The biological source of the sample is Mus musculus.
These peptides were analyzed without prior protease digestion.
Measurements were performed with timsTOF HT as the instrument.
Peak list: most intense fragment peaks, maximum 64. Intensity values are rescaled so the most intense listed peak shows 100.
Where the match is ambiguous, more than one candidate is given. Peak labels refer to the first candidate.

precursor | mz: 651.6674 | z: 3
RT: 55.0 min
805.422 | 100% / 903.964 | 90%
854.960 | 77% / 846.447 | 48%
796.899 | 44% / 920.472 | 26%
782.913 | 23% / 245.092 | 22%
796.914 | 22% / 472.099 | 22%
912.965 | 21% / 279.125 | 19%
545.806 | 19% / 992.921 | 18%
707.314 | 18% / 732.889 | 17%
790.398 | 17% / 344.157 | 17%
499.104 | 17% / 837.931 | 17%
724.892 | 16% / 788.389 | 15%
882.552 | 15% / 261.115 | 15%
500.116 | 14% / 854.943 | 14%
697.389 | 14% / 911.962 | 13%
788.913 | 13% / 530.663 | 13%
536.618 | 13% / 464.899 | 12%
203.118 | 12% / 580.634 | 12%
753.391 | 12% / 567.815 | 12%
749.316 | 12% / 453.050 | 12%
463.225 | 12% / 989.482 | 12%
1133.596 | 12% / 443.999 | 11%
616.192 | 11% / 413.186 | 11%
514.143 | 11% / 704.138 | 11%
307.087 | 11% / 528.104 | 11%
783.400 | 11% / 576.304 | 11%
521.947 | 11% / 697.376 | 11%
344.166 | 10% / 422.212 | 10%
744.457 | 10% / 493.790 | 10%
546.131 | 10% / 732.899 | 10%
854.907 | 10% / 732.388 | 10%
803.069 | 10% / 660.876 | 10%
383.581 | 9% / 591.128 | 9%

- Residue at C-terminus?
  Glutamine [Q].

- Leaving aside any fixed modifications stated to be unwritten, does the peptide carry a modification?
  Yes, as follows: acetylation on the N-terminus.

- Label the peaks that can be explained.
  261.115 is y2, 1133.596 is y9, 697.389 is y11^2, 805.422 is y13^2, 854.960 is y14^2, 920.472 is y15^2, 245.092 is b2, 344.166 is b3, 707.314 is b6, 903.964 is b15^2, 753.391 is y12-NH3^2, 796.914 is y13-NH3^2, 846.447 is y14-NH3^2, 911.962 is y15-NH3^2, 413.186 is b4-H2O, 837.931 is b14-H2O^2

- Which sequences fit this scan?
  (ac)-AMVSEFLKQARFLENQ, 99%

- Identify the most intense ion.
  The ion observed at m/z 805.422 is y13^2. It represents the last 13 residues (SEFLKQARFLENQ), charge 2+.

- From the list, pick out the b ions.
  b2, b3, b6 and b15.

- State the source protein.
  Annexin A1 (Anxa1, P10107), residues 2 to 17.

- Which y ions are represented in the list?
  y2, y9, y11, y13, y14 and y15.